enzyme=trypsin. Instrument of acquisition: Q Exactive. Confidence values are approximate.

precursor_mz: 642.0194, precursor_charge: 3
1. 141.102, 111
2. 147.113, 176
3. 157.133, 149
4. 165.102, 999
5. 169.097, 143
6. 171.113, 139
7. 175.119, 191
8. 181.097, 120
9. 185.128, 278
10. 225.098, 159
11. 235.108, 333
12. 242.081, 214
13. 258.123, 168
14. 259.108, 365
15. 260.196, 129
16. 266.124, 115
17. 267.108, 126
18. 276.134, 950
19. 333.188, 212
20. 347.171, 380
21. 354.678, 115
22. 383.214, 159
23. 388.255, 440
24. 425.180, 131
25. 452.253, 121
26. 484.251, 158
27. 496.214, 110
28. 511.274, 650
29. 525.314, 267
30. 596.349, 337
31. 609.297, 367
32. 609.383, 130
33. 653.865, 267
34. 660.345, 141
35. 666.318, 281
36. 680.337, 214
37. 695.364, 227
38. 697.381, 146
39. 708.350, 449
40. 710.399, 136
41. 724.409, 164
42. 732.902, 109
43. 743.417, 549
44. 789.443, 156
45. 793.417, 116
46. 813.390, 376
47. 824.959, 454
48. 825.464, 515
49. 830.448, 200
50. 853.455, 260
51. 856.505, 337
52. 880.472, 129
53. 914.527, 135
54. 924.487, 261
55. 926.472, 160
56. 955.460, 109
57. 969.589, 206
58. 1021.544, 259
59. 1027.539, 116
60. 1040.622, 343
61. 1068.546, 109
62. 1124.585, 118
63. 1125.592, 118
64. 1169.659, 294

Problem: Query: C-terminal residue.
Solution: That is lysine (K).

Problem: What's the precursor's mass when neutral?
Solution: In daltons, 1923.036, from (m/z − 1.00728) × 3.

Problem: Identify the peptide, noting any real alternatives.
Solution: FQALASHEALLFAHGALK
Conf.: very high

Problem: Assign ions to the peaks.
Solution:
| m/z | ion |
|---|---|
| 147.113 | y1 |
| 157.133 | internal AL-CO |
| 185.128 | internal AL |
| 225.098 | internal SH |
| 258.123 | b2-H2O |
| 259.108 | b2-NH3 |
| 260.196 | y2 |
| 266.124 | internal AHG |
| 267.108 | internal HE |
| 276.134 | b2 |
| 347.171 | b3 |
| 388.255 | y4 |
| 425.180 | internal ASHE |
| 525.314 | y5 |
| 596.349 | y6 |
| 653.865 | y12++ |
| 697.381 | y13++ |
| 732.902 | y14++ |
| 743.417 | y7 |
| 789.443 | y15++ |
| 824.959 | y16++ |
| 825.464 | y16++ 13C |
| 856.505 | y8 |
| 880.472 | b17-H2O++ |
| 955.460 | b9 |
| 969.589 | y9 |
| 1040.622 | y10 |
| 1068.546 | b10 |
| 1169.659 | y11 |
Likely co-fragmented peptide: DFPAEDLLHAR (2+), giving y1 175.119, y3 383.214, y5 609.383, y6 724.409, y7 853.455, y8 924.487, y9 1021.544